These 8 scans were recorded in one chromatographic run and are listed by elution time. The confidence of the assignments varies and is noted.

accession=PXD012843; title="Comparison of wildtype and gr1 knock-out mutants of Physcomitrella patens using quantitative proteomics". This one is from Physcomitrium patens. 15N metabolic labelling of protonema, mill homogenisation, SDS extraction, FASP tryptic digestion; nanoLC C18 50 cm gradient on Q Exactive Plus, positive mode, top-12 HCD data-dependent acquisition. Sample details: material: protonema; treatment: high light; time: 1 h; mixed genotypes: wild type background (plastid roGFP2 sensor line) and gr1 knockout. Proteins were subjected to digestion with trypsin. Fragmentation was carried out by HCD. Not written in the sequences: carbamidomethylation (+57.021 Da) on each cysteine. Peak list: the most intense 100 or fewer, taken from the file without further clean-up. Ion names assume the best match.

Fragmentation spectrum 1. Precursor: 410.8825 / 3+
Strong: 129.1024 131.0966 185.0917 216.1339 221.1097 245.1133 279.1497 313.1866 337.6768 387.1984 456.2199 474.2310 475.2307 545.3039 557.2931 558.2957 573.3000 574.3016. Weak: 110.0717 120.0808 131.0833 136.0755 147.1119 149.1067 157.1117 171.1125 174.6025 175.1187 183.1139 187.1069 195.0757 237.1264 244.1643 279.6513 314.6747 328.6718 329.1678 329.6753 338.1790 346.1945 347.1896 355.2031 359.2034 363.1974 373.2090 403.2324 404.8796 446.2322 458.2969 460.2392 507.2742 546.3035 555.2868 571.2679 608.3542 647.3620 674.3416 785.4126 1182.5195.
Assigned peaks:
y1 +R 175.1187
y3 +DP 387.1984
y4 +S 474.2310
y6 +IS 674.3416
y6++ 337.6768
b5 557.2931
y4-H2O 456.2199
y6-H2O++ 328.6718
precursor-H2O+++ 404.8796
y6++ iso1 338.1790
y4 iso1 475.2307
b5 iso1 558.2957
Peptide call: SELNLISSDPR (prob. 45%); alternatively anything else (prob. 55%)

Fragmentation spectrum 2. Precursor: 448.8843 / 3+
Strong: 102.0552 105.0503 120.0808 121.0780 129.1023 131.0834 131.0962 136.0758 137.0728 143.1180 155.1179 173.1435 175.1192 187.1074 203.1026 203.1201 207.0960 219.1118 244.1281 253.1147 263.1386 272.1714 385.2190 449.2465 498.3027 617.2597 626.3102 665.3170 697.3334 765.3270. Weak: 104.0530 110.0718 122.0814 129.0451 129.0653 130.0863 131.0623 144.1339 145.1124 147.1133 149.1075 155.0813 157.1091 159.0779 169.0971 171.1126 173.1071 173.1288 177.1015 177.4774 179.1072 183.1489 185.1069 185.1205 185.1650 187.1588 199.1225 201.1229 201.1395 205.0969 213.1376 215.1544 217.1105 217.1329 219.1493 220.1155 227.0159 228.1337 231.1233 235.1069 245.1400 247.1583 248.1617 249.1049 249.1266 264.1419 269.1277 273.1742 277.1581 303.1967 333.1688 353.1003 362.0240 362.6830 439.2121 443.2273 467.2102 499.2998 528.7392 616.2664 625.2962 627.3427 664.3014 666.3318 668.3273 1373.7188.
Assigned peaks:
y1 +R 175.1192
y2 +P 272.1714
b3 +RLD 385.2190
b4 +I 498.3027
b5 +E 627.3427
y1-H2O 157.1091
imm E 102.0552
y2 iso1 273.1742
Peptide call: RLDIETDDDPR (prob. 85%); alternatively anything else (prob. 15%)
Calculated monoisotopic mass: 1343.6317 Da

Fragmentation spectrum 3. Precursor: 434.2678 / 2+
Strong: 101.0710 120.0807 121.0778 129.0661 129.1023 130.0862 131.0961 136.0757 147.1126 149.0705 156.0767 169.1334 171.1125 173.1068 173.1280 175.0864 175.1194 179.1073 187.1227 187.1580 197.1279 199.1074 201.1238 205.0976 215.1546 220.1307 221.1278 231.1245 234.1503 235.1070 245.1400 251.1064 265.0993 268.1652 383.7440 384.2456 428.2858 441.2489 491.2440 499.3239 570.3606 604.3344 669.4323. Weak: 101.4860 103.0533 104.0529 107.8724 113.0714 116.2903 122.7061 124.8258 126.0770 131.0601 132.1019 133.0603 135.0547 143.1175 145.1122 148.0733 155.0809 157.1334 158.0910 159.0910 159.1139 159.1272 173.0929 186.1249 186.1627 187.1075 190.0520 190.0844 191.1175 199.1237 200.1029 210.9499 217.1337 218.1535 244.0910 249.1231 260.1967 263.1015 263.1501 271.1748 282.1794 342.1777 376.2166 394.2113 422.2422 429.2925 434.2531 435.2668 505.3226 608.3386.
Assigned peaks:
y1 +K 147.1126
y2 +L 260.1967
y4 +PA 428.2858
y5 +A 499.3239
y6 +A 570.3606
y7 +V 669.4323
y8++ +P 383.7440
b2 +TP 199.1074
b7 608.3386
y1-H2O 129.1023
y1-NH3 130.0862
b5-H2O 422.2422
a2 171.1125
int(PVA) 268.1652
int(PAL) 282.1794
y8++ iso1 384.2456
y4 iso1 429.2925
Peptide call: TPVAAPALK (prob. 98%)
Calculated monoisotopic mass: 866.5226 Da

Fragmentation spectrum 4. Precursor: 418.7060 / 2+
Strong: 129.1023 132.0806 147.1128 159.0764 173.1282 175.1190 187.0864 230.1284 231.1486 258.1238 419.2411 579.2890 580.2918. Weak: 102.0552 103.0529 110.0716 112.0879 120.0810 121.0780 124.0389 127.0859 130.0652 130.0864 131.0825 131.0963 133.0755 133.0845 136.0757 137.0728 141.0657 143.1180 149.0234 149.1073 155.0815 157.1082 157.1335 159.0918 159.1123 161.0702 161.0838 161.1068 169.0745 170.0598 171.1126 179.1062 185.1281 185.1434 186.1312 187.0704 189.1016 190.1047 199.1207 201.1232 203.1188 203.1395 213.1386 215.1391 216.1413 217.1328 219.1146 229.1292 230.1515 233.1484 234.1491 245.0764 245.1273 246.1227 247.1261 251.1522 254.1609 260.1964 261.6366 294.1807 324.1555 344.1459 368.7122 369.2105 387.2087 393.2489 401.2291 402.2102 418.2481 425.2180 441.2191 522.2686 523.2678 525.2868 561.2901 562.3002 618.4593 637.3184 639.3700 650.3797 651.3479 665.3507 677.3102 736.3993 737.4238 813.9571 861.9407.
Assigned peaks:
y1 +R 175.1190
y3 +YS 425.2180
y4 +P 522.2686
y4++ 261.6366
y5 +G 579.2890
b2 +AW 258.1238
y1-H2O 157.1082
y2-NH3 245.1273
a2 230.1284
imm R-NH3 112.0879
imm Y 136.0757
imm W 159.0918
y4 iso1 523.2678
y5 iso1 580.2918
Peptide call: AWGPYSR (prob. 35%); alternatively anything else (prob. 65%)

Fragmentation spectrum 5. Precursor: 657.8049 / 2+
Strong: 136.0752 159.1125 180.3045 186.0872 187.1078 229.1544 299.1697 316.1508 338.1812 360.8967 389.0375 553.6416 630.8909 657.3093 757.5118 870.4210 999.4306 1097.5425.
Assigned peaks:
y2 +YR 338.1812
y8 870.4210
b2 +SV 187.1078
b3 +E 316.1508
a2 159.1125
imm Y 136.0752
Peptide call: SVEEGGVGFDYR (prob. 60%); alternatively anything else (prob. 40%)

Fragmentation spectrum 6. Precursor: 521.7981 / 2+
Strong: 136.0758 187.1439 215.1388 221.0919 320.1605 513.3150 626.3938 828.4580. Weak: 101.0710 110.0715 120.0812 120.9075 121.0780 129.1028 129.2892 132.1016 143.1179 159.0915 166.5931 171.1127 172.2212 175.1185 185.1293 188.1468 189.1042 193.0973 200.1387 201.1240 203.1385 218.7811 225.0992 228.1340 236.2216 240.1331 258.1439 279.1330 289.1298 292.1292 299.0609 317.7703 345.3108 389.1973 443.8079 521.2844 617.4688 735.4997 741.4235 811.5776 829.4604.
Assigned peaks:
y1 +R 175.1185
y5 513.3150
y6 +L 626.3938
y7 +D 741.4235
y8 +S 828.4580
b2 +TI 215.1388
a2 187.1439
int(GI-CO) 143.1179
int(GI) 171.1127
int(IS) 201.1240
a2 iso1 188.1468
y8 iso1 829.4604
Peptide call: TISDLPAGIR (prob. 90%)
Calculated monoisotopic mass: 1041.5819 Da

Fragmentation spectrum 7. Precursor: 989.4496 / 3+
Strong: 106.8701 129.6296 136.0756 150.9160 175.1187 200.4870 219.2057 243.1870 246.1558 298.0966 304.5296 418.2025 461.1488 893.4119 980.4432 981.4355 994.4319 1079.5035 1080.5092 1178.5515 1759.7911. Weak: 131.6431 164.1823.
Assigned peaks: none
Peptide call: none found

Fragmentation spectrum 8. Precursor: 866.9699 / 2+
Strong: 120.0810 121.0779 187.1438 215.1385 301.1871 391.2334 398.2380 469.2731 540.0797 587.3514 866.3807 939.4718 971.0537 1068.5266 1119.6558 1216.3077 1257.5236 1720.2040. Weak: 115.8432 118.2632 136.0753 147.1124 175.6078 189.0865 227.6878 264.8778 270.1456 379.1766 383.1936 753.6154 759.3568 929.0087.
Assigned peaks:
y1 +K 147.1124
y3 +PG 301.1871
y4 +P 398.2380
y5 +A 469.2731
b2 +TL 215.1385
a2 187.1438
imm F 120.0810
imm Y 136.0753
Peptide call: TLGDNYFALVGLAPPGK (prob. 85%); alternatively anything else (prob. 15%)
Calculated monoisotopic mass: 1731.9196 Da